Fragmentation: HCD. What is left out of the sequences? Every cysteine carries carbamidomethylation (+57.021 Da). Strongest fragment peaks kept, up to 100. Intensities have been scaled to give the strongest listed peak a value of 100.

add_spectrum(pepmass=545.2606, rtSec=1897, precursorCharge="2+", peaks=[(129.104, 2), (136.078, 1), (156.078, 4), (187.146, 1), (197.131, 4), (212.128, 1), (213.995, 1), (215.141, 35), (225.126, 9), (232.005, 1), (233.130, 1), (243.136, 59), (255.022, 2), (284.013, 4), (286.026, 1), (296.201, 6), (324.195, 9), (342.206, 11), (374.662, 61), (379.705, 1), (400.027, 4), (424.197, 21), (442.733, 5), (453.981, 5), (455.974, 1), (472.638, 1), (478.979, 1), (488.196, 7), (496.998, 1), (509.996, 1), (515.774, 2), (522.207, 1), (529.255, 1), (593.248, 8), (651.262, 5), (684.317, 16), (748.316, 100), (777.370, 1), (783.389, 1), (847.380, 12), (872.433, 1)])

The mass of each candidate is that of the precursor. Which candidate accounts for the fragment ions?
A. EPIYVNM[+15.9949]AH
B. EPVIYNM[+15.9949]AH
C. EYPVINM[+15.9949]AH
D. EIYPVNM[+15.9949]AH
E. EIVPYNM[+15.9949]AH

Candidate E: EIVPYNM[+15.9949]AH.

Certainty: 99%
Labelled peaks:
* 748.32 = y6
* 374.66 = y6^2
* 243.14 = b2
* 215.14 = a2
* 424.20 = y7^2
* 684.32 = y6-CH4SO
* 847.38 = y7
* 342.21 = b3
* 324.20 = b3-H2O
* 225.13 = b2-H2O
* 593.25 = internal PYNM[+15.9949]A
* 488.20 = y4
* 651.26 = y5
* 156.08 = y1
* 197.13 = internal VP
* 783.39 = y7-CH4SO
* 522.21 = internal PYNM[+15.9949]
* 136.08 = Y immonium